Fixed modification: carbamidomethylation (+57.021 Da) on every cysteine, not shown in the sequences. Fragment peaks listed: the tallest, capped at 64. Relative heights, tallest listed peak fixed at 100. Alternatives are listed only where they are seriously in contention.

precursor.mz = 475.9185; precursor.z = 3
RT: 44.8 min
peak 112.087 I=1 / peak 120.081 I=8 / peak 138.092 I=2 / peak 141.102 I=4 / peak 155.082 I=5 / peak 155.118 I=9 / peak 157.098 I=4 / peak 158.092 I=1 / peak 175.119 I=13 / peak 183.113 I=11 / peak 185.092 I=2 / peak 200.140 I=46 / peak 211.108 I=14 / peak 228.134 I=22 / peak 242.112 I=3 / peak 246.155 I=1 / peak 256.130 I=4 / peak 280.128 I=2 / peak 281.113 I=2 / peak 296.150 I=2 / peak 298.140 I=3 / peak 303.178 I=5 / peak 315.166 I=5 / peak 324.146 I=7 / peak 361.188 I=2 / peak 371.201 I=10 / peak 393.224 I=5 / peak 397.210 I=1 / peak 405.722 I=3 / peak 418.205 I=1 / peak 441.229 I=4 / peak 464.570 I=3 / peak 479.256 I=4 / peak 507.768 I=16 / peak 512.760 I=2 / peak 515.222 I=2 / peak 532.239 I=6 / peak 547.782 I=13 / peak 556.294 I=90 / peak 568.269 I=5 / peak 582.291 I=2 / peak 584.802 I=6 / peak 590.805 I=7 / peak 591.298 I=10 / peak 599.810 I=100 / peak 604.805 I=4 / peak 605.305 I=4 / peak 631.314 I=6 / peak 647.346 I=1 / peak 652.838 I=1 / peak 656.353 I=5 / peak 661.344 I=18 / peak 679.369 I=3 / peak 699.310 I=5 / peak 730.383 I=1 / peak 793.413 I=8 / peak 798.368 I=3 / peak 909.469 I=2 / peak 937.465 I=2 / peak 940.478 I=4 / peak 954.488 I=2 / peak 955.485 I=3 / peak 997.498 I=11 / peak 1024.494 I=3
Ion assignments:
| m/z | ion |
|---|---|
| 175.119 | y1 |
| 246.155 | y2 |
| 393.224 | y3 |
| 405.722 | y6++ |
| 479.256 | y7++ |
| 507.768 | y8++ |
| 556.294 | y9++ |
| 371.201 | y9+++ |
| 599.810 | y10++ |
| 656.353 | y11++ |
| 228.134 | b2 |
| 315.166 | b3 |
| 158.092 | y1-NH3 |
| 679.369 | y5-NH3 |
| 793.413 | y6-NH3 |
| 397.210 | y6-NH3++ |
| 940.478 | y7-NH3 |
| 997.498 | y8-NH3 |
| 547.782 | y9-NH3++ |
| 591.298 | y10-NH3++ |
| 647.346 | y11-H2O++ |
| 211.108 | b2-NH3 |
| 298.140 | b3-NH3 |
| 582.291 | b10-NH3++ |
| 200.140 | a2 |
| 155.082 | internal PG |
| 157.098 | internal SP-CO |
| 185.092 | internal SP |
| 242.112 | internal SPG |
| 112.087 | R-NH3 immonium |
| 120.081 | F immonium |
Rank 1: NLSPGFNFRFAR
Estimated confidence: very strong, 99%
Modified residues: none; Calculated monoisotopic mass: 1424.7313 Da; Source protein: P2X purinoceptor 1 (P2RX1, P51575); Observed mass: 1424.734 Da; Order not fixed by the main ion series: N7-R9

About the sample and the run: Organism of origin: Homo sapiens. The proteins were cleaved with trypsin. The technique used to fragment the peptides was HCD.